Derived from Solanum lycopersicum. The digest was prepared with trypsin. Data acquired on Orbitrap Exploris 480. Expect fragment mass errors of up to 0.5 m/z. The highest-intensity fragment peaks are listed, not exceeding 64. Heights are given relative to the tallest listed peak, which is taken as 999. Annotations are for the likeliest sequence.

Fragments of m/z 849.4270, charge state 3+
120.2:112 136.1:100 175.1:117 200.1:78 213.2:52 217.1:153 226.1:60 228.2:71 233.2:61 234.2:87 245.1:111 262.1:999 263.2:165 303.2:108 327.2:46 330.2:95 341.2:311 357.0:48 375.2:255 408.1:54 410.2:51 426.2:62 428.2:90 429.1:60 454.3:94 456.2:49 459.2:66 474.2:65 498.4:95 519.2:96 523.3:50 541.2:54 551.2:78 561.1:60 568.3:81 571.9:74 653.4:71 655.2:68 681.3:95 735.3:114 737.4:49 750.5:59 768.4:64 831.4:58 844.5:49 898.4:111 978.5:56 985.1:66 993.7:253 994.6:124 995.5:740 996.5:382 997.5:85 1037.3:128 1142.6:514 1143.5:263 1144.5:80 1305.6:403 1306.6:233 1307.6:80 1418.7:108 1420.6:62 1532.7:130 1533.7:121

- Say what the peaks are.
  175.1 [y1 +R], 303.2 [y2 +K], 519.2 [y4 +SE], 735.3 [y6 +SE], 898.4 [y7 +Y], 995.5 [y8 +P], 498.4 [y8++], 1142.6 [y9 +F], 571.9 [y9++], 1305.6 [y10 +Y], 653.4 [y10++], 1418.7 [y11 +L], 1532.7 [y12 +N], 993.7 [y17++], 1037.3 [y18++ +S], 262.1 [b2 +FN], 375.2 [b3 +I], 474.2 [b4 +V], 561.1 [b5 +S], 978.5 [y8-NH3], 245.1 [b2-NH3], 456.2 [b4-H2O], 768.4 [b8-H2O], 136.1 [Imm-Y], 996.5 [y8 13C], 1143.5 [y9 13C], 1306.6 [y10 13C], 1533.7 [y12 13C]

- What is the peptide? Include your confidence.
  FNIVSPGADINLYFPYSESEKR (very strong)

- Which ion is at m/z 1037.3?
  m/z 1037.3 = y18++; the last 18 residues (SPGADINLYFPYSESEKR), charge 2+.

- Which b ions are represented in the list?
  b2, b3, b4 and b5.

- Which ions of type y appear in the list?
  y1, y2, y4, y6, y7, y8, y9, y10, y11, y12, y17 and y18.

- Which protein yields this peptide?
  Sucrose synthase (P49037), residues 519 to 540 (shared; other genes: 4).